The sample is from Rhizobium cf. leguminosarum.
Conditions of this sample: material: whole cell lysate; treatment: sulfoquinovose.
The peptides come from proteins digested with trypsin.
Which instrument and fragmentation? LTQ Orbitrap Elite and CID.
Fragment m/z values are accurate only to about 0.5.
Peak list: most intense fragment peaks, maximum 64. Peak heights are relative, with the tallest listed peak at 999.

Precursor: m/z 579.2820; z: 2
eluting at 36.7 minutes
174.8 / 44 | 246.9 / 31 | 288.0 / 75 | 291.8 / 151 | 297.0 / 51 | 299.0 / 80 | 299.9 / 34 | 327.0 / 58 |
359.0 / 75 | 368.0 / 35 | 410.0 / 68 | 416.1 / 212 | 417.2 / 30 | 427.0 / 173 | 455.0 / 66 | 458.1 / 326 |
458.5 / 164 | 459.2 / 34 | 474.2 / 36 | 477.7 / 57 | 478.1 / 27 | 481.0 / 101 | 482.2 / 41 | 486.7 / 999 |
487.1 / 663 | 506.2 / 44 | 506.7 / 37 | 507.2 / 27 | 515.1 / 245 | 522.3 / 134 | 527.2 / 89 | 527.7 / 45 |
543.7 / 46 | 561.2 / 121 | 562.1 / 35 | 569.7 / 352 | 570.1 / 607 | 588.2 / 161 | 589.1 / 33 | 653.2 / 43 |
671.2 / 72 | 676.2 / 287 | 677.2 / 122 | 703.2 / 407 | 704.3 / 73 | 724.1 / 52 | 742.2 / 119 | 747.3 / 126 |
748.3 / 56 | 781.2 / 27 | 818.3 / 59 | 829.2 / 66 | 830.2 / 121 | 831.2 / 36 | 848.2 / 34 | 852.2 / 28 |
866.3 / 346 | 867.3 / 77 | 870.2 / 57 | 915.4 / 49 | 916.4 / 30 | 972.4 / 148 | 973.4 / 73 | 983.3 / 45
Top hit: AGYYDTAGALR
Estimated probability: 99%
Chemical formula: C51H76N14O17; Precursor neutral mass: 1156.549 Da
Annotated peaks: 174.8 (y1), 288.0 (y2), 359.0 (y3), 416.1 (y4), 417.2 (y4 M+1), 427.0 (a4), 455.0 (b4), 487.1 (y5), 515.1 (y9²⁺), 543.7 (y10²⁺), 588.2 (y6), 589.1 (y6 M+1), 653.2 (b6-H2O), 671.2 (b6), 703.2 (y7), 704.3 (y7 M+1), 724.1 (b7-H2O), 742.2 (b7), 781.2 (b8-H2O), 848.2 (y8-H2O), 852.2 (b9-H2O), 866.3 (y8), 867.3 (y8 M+1), 870.2 (b9), 983.3 (b10)